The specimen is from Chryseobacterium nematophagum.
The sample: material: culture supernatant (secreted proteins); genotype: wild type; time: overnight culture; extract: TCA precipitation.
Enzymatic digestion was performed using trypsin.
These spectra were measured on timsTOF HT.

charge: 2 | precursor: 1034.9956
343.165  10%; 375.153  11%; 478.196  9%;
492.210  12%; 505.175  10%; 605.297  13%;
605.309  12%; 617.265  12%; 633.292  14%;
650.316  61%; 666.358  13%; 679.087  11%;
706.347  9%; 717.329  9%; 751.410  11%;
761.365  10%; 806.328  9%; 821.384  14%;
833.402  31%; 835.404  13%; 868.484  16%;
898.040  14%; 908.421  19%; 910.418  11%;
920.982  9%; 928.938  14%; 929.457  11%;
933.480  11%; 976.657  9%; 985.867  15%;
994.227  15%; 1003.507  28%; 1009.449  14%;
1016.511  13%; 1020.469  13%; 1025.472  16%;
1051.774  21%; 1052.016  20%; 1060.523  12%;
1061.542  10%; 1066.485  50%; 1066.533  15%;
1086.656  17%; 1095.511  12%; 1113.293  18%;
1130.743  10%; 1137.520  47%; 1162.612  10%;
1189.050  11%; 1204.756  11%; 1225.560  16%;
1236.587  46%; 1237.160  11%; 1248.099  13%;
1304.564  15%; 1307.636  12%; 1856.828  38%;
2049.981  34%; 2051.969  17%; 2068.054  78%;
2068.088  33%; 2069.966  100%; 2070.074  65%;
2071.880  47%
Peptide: VIM[Oxidation]SGTEVVAGTSGNPNYEK
Certainty: probable
Elemental formula: C87H141N23O33S
Theoretical neutral mass: 2067.9783 Da
Precursor mass error: -0.8 ppm
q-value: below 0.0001
Observed mass: 2067.977 Da
Residues the ladder does not order: V1-I2, M3-T6, E7-V8, G14-N15, P16-K20
Peaks accounted for: y5 650.316, y7 821.384, y8 908.421, y9 1009.449, y10 1066.485, y11 1137.520, y12 1236.587, y18 1856.828, y18++ 928.938, b6 605.297, b8 833.402, b10 1003.507, b11 1060.523, y5-NH3 633.292, b9-CH4SO 868.484, internal SGTE 375.153